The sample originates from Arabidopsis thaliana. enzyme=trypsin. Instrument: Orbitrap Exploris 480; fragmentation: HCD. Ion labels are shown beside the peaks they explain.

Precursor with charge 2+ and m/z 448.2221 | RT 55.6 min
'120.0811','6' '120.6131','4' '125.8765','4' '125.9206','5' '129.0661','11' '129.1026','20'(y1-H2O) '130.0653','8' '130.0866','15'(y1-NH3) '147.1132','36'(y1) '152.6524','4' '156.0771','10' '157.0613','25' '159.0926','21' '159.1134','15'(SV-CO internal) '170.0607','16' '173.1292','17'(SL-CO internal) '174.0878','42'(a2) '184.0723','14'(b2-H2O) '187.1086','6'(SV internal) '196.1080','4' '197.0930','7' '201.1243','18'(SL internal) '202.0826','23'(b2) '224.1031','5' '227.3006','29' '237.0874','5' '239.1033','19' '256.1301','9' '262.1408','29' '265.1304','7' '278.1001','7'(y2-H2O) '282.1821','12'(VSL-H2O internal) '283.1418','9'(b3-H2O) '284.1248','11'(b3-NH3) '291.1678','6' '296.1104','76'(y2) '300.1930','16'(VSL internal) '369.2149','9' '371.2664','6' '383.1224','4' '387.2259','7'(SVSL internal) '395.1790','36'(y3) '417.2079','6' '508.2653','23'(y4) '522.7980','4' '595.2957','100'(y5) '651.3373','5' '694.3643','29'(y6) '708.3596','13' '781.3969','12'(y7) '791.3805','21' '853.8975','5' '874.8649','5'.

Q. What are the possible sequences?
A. NSVSLVC(+45.99)K (near certain, 99%)

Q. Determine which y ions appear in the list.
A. y1, y2, y3, y4, y5, y6 and y7.